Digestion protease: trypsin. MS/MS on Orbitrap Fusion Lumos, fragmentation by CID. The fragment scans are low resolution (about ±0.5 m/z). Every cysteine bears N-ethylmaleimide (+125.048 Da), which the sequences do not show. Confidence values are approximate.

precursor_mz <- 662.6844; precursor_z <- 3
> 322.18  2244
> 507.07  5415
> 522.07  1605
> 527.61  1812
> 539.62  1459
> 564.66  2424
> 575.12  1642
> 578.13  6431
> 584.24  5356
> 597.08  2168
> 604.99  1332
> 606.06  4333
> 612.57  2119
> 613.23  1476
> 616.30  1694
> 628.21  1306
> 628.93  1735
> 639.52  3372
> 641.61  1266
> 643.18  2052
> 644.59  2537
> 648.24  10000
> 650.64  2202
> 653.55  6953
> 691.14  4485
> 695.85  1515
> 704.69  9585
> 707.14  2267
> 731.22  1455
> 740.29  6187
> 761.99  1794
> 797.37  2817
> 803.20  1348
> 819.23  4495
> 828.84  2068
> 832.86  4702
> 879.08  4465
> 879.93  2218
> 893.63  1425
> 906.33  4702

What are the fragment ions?
y4 507.07, b9++ 527.61, y11++ 564.66, b10-H2O++ 575.12, y5 578.13, b10++ 584.24, b11++ 612.57, y12++ 643.18, b12++ 648.24, y6 691.14, b13-H2O++ 695.85, b13++ 704.69, y13++ 707.14, b14-H2O++ 731.22, b14++ 740.29, b15++ 797.37, y8 819.23, y15++ 828.84, b16++ 832.86, y16++ 879.08, b17++ 906.33

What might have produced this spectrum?
DLTNEERPVIGALANAFR [0.99]

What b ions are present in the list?
b9, b10, b11, b12, b13, b14, b15, b16 and b17.

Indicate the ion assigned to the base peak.
Peak at m/z 648.24, assigned b12++: the first 12 residues (DLTNEERPVIGA), charge 2+.